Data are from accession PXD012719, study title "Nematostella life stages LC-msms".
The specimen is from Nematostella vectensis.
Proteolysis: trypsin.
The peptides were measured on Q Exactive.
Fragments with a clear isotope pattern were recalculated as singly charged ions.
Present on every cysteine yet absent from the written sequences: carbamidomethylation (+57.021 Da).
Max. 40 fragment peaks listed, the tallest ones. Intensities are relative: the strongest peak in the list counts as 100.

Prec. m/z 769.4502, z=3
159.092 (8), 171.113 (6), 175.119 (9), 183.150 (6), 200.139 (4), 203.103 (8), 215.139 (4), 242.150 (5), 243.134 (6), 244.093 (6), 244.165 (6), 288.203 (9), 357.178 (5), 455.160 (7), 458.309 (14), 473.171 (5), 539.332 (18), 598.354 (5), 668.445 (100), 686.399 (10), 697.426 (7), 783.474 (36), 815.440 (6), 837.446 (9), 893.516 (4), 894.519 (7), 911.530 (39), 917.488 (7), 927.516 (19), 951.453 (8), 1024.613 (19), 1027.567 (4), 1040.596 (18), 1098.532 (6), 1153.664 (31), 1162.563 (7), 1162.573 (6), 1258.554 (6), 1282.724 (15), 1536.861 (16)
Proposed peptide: LKEGGIVTELLELQDPIGILR - 99%
Theoretical neutral mass: 2305.3257 Da | Bond coverage: 11 of 20 | Protein match: Eukaryotic translation initiation factor 2A (NEMVEDRAFT_v1g241906, A7S039) | Residues: 30-50 | Protein's organism: Nematostella vectensis | Stretches of unproven order: L1-I6, T8-E9, L11-E12, P16-I17, G18-I19
Peak identities: 171.113 -> int(GI), 175.119 -> y1, 215.139 -> int(EL-CO), 242.150 -> int(LQ), 243.134 -> int(EL), 244.093 -> int(QD), 288.203 -> y2, 357.178 -> int(LQD), 458.309 -> y4, 598.354 -> b6, 668.445 -> y6, 697.426 -> b7, 783.474 -> y7, 893.516 -> y8-H2O, 911.530 -> y8, 927.516 -> b9, 1024.613 -> y9, 1040.596 -> b10, 1153.664 -> parent^2+, 1282.724 -> b12